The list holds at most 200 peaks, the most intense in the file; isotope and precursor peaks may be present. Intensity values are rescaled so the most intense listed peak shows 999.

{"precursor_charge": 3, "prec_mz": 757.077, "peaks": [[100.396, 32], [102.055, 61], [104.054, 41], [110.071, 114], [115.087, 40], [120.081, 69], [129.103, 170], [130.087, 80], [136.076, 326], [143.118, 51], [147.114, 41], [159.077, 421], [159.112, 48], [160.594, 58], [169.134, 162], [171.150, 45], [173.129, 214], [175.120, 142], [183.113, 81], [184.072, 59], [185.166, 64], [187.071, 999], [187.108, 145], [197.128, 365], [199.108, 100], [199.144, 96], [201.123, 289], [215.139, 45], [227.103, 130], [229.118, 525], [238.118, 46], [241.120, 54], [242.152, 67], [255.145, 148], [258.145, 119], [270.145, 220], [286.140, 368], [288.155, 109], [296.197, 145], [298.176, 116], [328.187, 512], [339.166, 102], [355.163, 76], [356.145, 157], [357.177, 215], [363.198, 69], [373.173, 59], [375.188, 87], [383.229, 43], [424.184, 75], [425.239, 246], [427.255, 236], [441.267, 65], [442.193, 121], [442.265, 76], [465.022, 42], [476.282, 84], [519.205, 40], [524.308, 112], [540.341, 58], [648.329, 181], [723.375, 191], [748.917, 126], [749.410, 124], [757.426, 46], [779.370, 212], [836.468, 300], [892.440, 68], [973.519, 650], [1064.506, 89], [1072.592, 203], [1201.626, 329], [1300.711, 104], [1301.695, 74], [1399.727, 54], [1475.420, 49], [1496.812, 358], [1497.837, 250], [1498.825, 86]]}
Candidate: DAVSSISLPVVEVHLSNLYAR (near certain)
Modified residues: none | Formula: C101H165N27O32 | Calculated monoisotopic mass: 2268.2114 Da | Explained intensity: 71% | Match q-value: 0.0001 | Taxon: Bacillus subtilis | Measured neutral mass: 2268.209 Da
Fragment ions: 102.055 imm E, 110.071 imm H, 136.076 imm Y, 159.077 a2, 159.112 VS-CO internal, 169.134 PV-CO internal, 171.150 VV-CO internal, 173.129 SI-CO internal, 175.120 y1, 183.113 SI-H2O internal, 187.071 b2, 187.108 VS internal, 197.128 PV internal, 199.144 VV internal, 201.123 SI internal, 229.118 VE internal, 258.145 a3, 270.145 SSI-H2O internal, 286.140 b3, 288.155 SSI internal, 296.197 PVV internal, 298.176 SLP internal, 328.187 VVE internal, 355.163 b4-H2O, 373.173 b4, 375.188 SSIS internal, 425.239 PVVE internal, 427.255 VVEV internal, 442.193 b5-H2O, 524.308 PVVEV internal, 723.375 y6, 748.917 y13²⁺, 836.468 y7, 973.519 y8, 1072.592 y9, 1201.626 y10, 1300.711 y11, 1496.812 y13

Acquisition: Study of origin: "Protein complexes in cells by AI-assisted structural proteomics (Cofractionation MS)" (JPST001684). Derived from Bacillus subtilis subsp. subtilis str. 168. The sample: strain: 168. Protease: trypsin. The peptides were measured on Q Exactive.